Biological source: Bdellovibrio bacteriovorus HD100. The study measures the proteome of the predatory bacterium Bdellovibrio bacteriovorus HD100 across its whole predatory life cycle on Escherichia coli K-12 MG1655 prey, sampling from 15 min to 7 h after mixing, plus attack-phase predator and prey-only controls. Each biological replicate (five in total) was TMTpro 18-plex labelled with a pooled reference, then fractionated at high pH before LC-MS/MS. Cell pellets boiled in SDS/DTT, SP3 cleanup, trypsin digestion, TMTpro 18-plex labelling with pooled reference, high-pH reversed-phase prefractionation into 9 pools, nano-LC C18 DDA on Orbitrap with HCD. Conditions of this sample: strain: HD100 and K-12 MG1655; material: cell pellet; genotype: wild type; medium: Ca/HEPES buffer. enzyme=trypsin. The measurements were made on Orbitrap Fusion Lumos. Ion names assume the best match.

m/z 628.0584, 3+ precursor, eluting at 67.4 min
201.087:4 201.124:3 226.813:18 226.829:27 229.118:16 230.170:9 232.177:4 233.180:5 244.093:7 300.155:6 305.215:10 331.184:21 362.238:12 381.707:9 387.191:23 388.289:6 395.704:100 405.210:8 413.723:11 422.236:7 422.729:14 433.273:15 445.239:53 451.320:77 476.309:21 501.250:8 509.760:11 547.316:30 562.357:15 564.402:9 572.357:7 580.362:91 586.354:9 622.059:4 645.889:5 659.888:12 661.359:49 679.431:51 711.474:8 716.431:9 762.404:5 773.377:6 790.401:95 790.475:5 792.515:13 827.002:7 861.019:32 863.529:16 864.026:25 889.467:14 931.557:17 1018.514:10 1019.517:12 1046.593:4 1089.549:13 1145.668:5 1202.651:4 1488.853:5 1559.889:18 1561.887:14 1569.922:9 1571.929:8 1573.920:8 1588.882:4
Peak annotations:
m/z 451.320: y1 +K(tmtpro)
m/z 564.402: y2 +L
m/z 711.474: y3 +F
m/z 931.557: y5 +GY
m/z 1046.593: y6 +D
m/z 1145.668: y7 +V
m/z 476.309: b3++ +(tmtpro)-K(tmtpro)VD
m/z 586.354: b5++ +GY
m/z 659.888: b6++ +F
m/z 716.431: b7++ +L
m/z 622.059: prec-H2O+++
m/z 305.215: intact tag
Suggested sequence: (tmtpro)-K(tmtpro)VDGYFLK(tmtpro) (99%)
Modified residues: a TMTpro tag on the N-terminus, a TMTpro tag on K1 and a TMTpro tag on K8
Chemical formula: C71[13C]21H147N13[15N]6O21
Monoisotopic mass: 1881.1546 Da
Error: -0.6 ppm
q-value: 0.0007
Probably mixed in: (tmtpro)-GANNEVEALVEK(tmtpro) (3+), giving b2 433.273, b3 547.316, y2 580.362, b4 661.359, y3 679.431, b5 790.401, y4 792.515, b6 889.467, b7 1018.514, b8 1089.549